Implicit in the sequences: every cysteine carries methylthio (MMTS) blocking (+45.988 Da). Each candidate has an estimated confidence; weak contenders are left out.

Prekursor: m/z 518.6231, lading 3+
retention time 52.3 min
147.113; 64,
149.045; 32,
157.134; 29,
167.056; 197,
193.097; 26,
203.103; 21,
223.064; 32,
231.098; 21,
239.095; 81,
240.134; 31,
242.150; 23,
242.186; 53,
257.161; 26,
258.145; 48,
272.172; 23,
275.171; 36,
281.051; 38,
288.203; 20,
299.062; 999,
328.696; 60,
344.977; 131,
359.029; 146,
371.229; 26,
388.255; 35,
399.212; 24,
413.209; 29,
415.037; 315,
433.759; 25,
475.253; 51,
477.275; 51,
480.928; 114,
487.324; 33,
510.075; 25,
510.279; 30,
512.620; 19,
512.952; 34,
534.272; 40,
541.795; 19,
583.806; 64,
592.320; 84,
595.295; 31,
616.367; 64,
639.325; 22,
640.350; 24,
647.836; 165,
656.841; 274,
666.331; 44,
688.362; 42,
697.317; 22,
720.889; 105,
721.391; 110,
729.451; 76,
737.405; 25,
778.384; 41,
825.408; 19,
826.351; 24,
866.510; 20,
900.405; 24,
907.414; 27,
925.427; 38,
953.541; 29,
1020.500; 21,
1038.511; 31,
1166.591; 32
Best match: LKETESHLEVLQK
ID confidence: firm
Also possible: none
Mods: none
Molecular formula: C68H116N18O23
Monoisotopic mass: 1552.8461 Da
Precursor error: +0.9 ppm
Explained intensity: 38%
From protein: MORC family CW-type zinc finger protein 4 (Morc4, Q8BMD7)
Location: 851-863
Taxon: Mus musculus
Residues the ladder does not order: none
Fragment assignments:
147.113; 64 [y1],
149.045; 32 [none],
157.134; 29 [none],
167.056; 197 [none],
193.097; 26 [none],
203.103; 21 [none],
223.064; 32 [none],
231.098; 21 [none],
239.095; 81 [none],
240.134; 31 [none],
242.150; 23 [none],
242.186; 53 [b2],
257.161; 26 [y2-18],
258.145; 48 [y2-17],
272.172; 23 [none],
275.171; 36 [y2],
281.051; 38 [none],
288.203; 20 [none],
299.062; 999 [none],
328.696; 60 [none],
344.977; 131 [none],
359.029; 146 [none],
371.229; 26 [b3],
388.255; 35 [y3],
399.212; 24 [none],
413.209; 29 [b7^2],
415.037; 315 [none],
433.759; 25 [y7^2],
475.253; 51 [none],
477.275; 51 [y8^2],
480.928; 114 [y12^3],
487.324; 33 [y4],
510.075; 25 [none],
510.279; 30 [none],
512.620; 19 [p-18^3],
512.952; 34 [p-17^3],
534.272; 40 [b9^2],
541.795; 19 [y9^2],
583.806; 64 [b10^2],
592.320; 84 [y10^2],
595.295; 31 [none],
616.367; 64 [y5],
639.325; 22 [none],
640.350; 24 [b11^2],
647.836; 165 [y11-18^2],
656.841; 274 [y11^2],
666.331; 44 [none],
688.362; 42 [none],
697.317; 22 [none],
720.889; 105 [y12^2],
721.391; 110 [y12^2 iso1],
729.451; 76 [y6],
737.405; 25 [none],
778.384; 41 [none],
825.408; 19 [b7],
826.351; 24 [none],
866.510; 20 [y7],
900.405; 24 [none],
907.414; 27 [none],
925.427; 38 [none],
953.541; 29 [y8],
1020.500; 21 [none],
1038.511; 31 [none],
1166.591; 32 [none]

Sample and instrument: The sample was prepared from Mus musculus. For digestion, trypsin was used. Fragmentation was carried out by HCD.